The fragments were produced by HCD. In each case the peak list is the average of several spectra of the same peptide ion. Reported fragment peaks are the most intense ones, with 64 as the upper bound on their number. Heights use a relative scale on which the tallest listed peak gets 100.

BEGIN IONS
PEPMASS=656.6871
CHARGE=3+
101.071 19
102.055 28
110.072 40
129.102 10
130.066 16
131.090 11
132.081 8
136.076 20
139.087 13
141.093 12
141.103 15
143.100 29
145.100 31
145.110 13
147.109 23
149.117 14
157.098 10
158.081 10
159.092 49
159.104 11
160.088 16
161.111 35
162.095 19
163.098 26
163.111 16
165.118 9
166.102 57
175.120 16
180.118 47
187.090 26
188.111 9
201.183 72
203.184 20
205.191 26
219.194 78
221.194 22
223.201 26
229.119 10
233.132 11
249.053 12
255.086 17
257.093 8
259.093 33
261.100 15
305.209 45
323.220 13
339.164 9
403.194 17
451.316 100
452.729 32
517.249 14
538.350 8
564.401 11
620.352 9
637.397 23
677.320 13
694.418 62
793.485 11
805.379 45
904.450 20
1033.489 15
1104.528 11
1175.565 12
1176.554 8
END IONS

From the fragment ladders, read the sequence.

Neutral mass 1967.039 Da (precursor m/z 656.6871, 3+).

y ladder from the C-terminus, baseline water + proton = 19.018:
y1 451.316: +432.298 = K(+304.21)
y2 637.397: +186.081 = W
y3 694.418: +57.021 = G
y4 793.485: +99.067 = V
End of the y ladder to MH+: 1174.56 = unidentified residues

b ladder, read from the N-terminal end, beginning with a proton (1.007):
b? 677.320: +676.313 = unidentified residues
b? 805.379: +128.059 = Q
b? 904.450: +99.071 = V
b? 1033.489: +129.039 = E
b? 1104.528: +71.039 = A
b? 1175.565: +71.037 = A

The steps fix (676.313 Da)QVEAAVGWK(+304.21), where a mass stands for residues that they leave open.

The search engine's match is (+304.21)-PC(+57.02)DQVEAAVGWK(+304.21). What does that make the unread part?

676.313 = (+304.21)-PC(+57.02)D (calculated 676.316)
The peptide's calculated mass is 1967.040 Da.

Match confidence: 0.99
Annotation: 101.071 -> immonium Q, 102.055 -> immonium E, 159.092 -> immonium W, 305.209 -> cleaved tag, 451.316 -> y1, 637.397 -> y2, 677.320 -> b3, 694.418 -> y3, 793.485 -> y4, 805.379 -> b4, 904.450 -> b5, 1033.489 -> b6, 1104.528 -> b7, 1175.565 -> b8, 1176.554 -> b8 isotope